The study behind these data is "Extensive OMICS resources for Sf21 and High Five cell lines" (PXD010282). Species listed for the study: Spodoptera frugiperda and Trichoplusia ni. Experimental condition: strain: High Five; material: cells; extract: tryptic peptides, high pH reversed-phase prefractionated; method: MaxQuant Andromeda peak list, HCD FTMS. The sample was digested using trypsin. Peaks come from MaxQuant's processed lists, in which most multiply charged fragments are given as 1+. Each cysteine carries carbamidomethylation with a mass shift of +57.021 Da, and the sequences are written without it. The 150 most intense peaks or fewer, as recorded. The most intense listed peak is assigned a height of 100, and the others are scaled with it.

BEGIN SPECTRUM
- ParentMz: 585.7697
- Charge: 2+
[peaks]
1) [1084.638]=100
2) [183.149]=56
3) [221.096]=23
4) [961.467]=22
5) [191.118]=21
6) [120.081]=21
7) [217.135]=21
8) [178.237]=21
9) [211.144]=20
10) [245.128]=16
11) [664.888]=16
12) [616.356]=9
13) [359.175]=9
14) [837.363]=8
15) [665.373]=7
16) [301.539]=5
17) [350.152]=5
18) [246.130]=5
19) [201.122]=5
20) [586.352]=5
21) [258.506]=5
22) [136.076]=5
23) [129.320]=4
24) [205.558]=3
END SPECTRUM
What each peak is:
  221.096 y2
  359.175 b3
  837.363 b6
  136.076 immonium Y
Proposed peptides: {"VMQYWELMA": "fairly high, 90%"}
PTMs: none
Elemental formula: C54H79N11O14S2
Monoisotopic mass: 1169.5249 Da
Precursor mass error: -0.1 ppm
Share of listed intensity explained: 11%
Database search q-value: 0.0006
Order not fixed by the main ion series: V1-Q3, Y4-E6, M8-A9